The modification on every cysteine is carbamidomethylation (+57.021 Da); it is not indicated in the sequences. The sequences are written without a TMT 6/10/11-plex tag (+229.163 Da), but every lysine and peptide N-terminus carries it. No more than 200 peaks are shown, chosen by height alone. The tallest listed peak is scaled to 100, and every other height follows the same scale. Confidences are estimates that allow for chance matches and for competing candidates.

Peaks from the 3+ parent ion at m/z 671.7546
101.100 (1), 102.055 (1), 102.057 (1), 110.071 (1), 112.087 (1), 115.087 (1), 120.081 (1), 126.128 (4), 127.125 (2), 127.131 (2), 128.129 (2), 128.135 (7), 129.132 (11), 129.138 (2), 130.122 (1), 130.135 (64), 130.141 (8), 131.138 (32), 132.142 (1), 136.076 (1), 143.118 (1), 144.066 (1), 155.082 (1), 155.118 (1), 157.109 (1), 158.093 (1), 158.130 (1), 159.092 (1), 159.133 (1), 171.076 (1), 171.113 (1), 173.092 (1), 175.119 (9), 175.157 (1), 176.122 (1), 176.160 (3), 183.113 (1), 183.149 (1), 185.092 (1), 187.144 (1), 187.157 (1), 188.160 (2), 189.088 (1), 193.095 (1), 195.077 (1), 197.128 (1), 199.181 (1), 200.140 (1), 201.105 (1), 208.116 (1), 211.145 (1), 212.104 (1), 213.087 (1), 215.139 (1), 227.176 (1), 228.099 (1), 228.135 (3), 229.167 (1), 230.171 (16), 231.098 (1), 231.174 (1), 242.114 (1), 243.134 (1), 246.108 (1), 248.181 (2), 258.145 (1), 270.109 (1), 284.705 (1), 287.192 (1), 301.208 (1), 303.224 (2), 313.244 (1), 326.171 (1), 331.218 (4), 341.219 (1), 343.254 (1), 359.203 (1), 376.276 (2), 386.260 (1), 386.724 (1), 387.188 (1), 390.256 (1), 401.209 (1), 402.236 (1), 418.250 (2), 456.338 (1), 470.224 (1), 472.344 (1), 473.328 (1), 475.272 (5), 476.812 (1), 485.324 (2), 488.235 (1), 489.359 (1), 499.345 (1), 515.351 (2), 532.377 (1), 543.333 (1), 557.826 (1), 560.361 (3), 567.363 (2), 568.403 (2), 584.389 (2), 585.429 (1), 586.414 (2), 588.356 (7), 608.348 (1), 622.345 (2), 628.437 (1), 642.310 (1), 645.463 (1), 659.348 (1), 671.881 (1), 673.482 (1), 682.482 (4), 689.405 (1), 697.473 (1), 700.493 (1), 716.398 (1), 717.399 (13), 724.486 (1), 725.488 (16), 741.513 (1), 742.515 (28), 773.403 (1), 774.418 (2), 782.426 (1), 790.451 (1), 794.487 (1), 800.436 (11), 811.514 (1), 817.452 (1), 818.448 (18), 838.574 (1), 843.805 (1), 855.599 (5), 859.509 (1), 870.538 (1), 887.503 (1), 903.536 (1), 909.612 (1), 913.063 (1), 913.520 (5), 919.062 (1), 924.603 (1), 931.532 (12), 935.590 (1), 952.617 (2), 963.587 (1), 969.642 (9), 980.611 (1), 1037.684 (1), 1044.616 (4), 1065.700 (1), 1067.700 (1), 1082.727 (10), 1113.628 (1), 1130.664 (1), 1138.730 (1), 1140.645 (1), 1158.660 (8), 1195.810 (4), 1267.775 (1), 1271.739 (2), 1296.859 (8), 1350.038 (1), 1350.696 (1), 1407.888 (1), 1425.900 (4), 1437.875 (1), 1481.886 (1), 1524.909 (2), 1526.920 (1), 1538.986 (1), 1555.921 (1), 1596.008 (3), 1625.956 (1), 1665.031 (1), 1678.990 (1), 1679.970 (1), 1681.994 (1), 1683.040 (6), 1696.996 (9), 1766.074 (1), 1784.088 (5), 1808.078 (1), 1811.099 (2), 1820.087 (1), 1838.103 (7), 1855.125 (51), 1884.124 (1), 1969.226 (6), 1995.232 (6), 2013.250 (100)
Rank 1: TSGLETLLNIPIKR
Conf.: 99%
Elemental formula: C85[13C]8H163N21[15N]2O25; Monoisotopic mass: 2012.2400 Da; Precursor mass error: +1.0 ppm; Intensity explained: 75%; Bonds covered: 13 of 13; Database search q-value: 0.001; Source protein: Desmoplakin (DSP, P15924); Position in protein: 969-982; Species: Homo sapiens; Precursor neutral mass: 2012.242 Da; Order not fixed by the main ion series: none
Interpreted peaks:
102.055  imm E
112.087  imm R-NH3
126.128  tag reporter
127.125  tag reporter
127.131  tag reporter
128.129  tag reporter
128.135  tag reporter
129.132  tag reporter
129.138  tag reporter
130.135  tag reporter
130.141  tag reporter
131.138  tag reporter
132.142  tag reporter isotope
143.118  internal-GL-CO
157.109  y1-H2O+
158.093  y1-NH3+
171.113  internal-GL
175.119  y1+
176.122  y1+ isotope
183.149  internal-IP-CO
187.144  internal-TL-CO
197.128  internal-TL-H2O
199.181  internal-LL-CO
200.140  internal-LN-CO
211.145  internal-IP
213.087  internal-ET-H2O
215.139  internal-TL
227.176  internal-LL
228.135  internal-LN
230.171  intact tag
231.098  internal-ET
231.174  intact tag isotope
243.134  internal-LE
258.145  internal-SGL
303.224  a1+
331.218  b1+
341.219  internal-LLN
387.188  internal-SGLE
390.256  a2+
418.250  b2+
475.272  b3+
476.812  y6-NH3++
485.324  y6++
515.351  y2-NH3+
532.377  y2+
560.361  a4+
568.403  internal-PIK
588.356  b4+
628.437  y3-NH3+
645.463  y3+
689.405  a5+
717.399  b5+
725.488  y4-NH3+
742.515  y4+
790.451  a6+
800.436  b6-H2O+
818.448  b6+
838.574  y5-NH3+
855.599  y5+
903.536  a7+
913.520  b7-H2O+
931.532  b7+
952.617  y6-NH3+
969.642  y6+
1044.616  b8+
1065.700  y7-NH3+
1082.727  y7+
1130.664  a9+
1140.645  b9-H2O+
1158.660  b9+
1195.810  y8+
1271.739  b10+
1296.859  y9+
1407.888  y10-H2O+
1425.900  y10+
1481.886  b12+
1538.986  y11+
1596.008  y12+
1665.031  y13-H2O+
1683.040  y13+
2013.250  p+

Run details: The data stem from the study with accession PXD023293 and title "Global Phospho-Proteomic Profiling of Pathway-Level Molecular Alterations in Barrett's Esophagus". Organism(s): Homo sapiens. Sample conditions: material: esophageal biopsy; multiplexed: Barrett's esophagus, paired adjacent normal and non-Barrett's control biopsies. The digesting enzyme was trypsin. Acquisition was done on Q Exactive HF-X. Fragments with a clear isotope pattern were recalculated as singly charged ions.